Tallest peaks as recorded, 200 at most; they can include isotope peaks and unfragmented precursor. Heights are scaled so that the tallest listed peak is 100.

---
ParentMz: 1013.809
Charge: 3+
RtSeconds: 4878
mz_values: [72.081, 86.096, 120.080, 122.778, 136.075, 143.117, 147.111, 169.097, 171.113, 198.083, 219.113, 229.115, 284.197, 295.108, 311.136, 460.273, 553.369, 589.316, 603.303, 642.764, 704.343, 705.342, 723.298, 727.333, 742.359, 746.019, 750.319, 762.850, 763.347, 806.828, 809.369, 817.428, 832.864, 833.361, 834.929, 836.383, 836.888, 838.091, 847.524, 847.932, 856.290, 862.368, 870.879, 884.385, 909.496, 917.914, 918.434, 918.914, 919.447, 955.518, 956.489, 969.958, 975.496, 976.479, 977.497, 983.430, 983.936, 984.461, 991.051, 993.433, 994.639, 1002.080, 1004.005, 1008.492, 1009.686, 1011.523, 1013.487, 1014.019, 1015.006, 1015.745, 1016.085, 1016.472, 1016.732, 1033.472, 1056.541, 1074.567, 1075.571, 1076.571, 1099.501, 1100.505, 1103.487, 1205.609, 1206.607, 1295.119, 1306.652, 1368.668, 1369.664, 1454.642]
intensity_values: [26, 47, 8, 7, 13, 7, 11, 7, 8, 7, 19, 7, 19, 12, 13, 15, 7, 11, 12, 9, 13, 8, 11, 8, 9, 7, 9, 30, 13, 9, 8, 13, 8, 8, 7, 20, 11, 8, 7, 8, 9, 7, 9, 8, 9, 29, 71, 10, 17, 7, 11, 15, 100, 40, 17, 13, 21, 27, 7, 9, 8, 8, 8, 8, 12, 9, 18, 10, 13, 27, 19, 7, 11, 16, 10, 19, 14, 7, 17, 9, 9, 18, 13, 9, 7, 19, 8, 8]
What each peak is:
147.111 → y1 +K
460.273 → y4 +ALE
589.316 → y5 +E
704.343 → y6 +D
817.428 → y7 +I
975.496 → y9 +GT
1074.567 → y10 +V
1205.609 → y11 +M
603.303 → y11²⁺
1368.668 → y12 +Y
171.113 → b2 +GI
284.197 → b3 +I
1099.501 → b10
727.333 → b13²⁺ +PEQ
762.850 → b14²⁺ +A
836.383 → b15²⁺ +F
917.914 → b16²⁺ +Y
983.430 → b17²⁺ +M
1056.541 → y10-H2O
1103.487 → b20-NH3²⁺
143.117 → a2
219.113 → int(AF)
295.108 → int(YM)
311.136 → int(FY)
72.081 → V immonium
86.096 → L/I immonium
120.080 → F immonium
136.075 → Y immonium
705.342 → y6+i
763.347 → b14²⁺+i
836.888 → b15²⁺+i
983.936 → b17²⁺+i
1075.571 → y10+i
1076.571 → y10+2i
1100.505 → b10+i
1206.607 → y11+i
1369.664 → y12+i
Candidates, best first:
1. GIIDGEYDHVPEQAFYMVGTIDEALEK [0.99]
Modified residues: none | Elemental formula: C136H203N31O46S | Monoisotopic mass: 3038.4219 Da | Intensity explained: 51% | Organism: Methylotuvimicrobium alcaliphilum | Observed mass: 3038.405 Da | Residues the ladder does not order: G1-I2, D4-V10, P11-Q13, G19-T20, A24-E26

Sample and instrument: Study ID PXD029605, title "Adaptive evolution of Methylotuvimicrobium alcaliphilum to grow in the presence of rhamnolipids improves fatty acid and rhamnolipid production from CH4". The specimen is from Methylotuvimicrobium alcaliphilum 20Z. Experimental condition: material: cells; medium: Pi medium with methane. Proteins were digested with trypsin. The mass spectrometer used for acquisition was 6550 iFunnel Q-TOF LC/MS.